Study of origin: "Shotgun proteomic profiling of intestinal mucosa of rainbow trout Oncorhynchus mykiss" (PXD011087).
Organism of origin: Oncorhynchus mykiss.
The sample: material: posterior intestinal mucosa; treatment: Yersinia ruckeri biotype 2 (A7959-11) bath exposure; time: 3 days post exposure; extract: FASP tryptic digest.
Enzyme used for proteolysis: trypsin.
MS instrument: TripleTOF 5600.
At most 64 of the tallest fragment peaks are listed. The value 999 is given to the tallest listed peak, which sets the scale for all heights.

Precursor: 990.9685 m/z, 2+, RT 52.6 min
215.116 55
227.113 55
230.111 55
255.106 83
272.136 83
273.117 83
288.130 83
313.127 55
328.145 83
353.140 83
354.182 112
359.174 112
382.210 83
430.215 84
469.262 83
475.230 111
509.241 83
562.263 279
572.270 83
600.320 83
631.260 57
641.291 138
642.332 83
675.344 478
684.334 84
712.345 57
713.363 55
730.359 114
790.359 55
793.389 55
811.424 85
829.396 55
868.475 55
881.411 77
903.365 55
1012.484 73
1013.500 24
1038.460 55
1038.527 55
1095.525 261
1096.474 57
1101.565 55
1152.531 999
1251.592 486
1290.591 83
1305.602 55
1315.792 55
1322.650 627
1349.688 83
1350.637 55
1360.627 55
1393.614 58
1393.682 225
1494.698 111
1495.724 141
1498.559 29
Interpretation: GTGGVDTAAVGGTFDISNADR (0.99)
PTMs: none
Precursor mass error: +2.0 ppm
Matched intensity: 61%
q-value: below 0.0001
Neutral mass: 1979.922 Da
Interpreted peaks:
b_4-H2O 255.106
y_2-H2O 272.136
b_4 273.117
b_5-H2O 354.182
y_4 475.230
y_5 562.263
b_8-H2O 641.291
y_6 675.344
y_7 790.359
b_10 829.396
y_10 1095.525
y_11 1152.531
y_12 1251.592
y_13-NH3 1305.602
y_13 1322.650
y_14 1393.682
y_15 1494.698